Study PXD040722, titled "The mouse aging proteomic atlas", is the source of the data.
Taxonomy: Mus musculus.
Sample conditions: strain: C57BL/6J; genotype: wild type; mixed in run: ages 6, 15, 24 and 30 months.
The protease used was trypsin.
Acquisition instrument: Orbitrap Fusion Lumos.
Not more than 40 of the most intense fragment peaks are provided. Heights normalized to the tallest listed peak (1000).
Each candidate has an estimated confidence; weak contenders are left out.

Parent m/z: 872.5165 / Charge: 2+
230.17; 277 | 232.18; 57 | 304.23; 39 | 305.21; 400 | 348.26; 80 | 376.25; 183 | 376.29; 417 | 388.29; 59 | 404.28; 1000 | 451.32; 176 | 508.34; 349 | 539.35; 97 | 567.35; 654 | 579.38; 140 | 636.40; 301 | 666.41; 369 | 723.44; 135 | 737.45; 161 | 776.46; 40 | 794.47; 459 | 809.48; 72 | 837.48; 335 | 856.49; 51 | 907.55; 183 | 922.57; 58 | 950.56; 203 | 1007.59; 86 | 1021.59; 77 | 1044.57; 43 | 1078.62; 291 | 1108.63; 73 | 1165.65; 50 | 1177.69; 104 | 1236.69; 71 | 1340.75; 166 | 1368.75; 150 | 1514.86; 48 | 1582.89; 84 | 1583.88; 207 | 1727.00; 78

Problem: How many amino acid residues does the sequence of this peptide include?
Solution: Its length is 12 residues.

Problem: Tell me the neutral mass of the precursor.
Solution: M = (m/z − 1.00728) × 2 = 1743.018 Da.

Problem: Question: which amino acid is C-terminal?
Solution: K, that is, lysine.

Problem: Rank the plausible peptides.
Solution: [TMTpro]-VYVGNLGTGAGK[TMTpro]
Est. probability: 99%

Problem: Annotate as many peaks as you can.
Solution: b1 404.28; b2 567.35; y6 794.47; a1 376.29; intact tag 305.21; b3 666.41; y2 508.34; b5 837.48; y4 636.40; y9 1078.62; b6 950.56; y7 907.55; y1 451.32; y11 1340.75; y5 737.45; y3 579.38; b4 723.44; y10 1177.69; a2 539.35; b7 1007.59; y8 1021.59; b8 1108.63; a5 809.48; b10 1236.69; a6 922.57; b9 1165.65; y6-H2O 776.46